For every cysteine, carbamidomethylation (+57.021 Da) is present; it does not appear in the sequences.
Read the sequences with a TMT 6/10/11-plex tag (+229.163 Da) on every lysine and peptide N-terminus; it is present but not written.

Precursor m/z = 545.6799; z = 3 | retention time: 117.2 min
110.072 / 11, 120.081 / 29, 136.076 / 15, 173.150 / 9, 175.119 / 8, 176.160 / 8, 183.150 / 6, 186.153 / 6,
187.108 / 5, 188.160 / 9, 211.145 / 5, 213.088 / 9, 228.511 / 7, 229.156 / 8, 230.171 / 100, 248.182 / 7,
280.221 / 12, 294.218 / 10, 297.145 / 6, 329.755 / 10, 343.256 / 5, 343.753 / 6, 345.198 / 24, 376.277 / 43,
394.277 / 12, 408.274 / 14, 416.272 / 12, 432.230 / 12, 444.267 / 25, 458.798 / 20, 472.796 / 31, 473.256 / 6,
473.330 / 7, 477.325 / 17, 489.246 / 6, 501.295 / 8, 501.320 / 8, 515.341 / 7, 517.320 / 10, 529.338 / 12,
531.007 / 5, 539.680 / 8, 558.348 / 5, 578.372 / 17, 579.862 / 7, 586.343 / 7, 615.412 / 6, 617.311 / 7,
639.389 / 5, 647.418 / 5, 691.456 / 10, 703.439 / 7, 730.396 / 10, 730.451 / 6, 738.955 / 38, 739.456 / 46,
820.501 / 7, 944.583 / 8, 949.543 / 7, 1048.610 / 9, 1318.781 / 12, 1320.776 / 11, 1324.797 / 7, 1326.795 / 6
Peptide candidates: {"KVEELTTK": "99%"}
Monoisotopic mass: 1634.0223 Da
Bonds covered: 7 of 7
From protein: ATP-dependent RNA helicase eIF4A (TIF1, P10081)
Position in protein: 272-279
Measured neutral mass: 1634.018 Da
Order taken from the database: none
Fragment matches:
230.171: tag ion
294.218: b1²⁺
343.753: b2²⁺
376.277: y1
408.274: b3²⁺
472.796: b4²⁺
477.325: y2
529.338: b5²⁺
539.680: parent-H2O³⁺
578.372: y3
579.862: b6²⁺
691.456: y4
820.501: y5
944.583: b4
949.543: y6
1048.610: y7

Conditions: Taxonomy: Saccharomyces cerevisiae. Conditions of this sample: strain: BY4743 (diploid); material: isolated nuclei. The peptides come from proteins digested with trypsin. MS used: Q Exactive.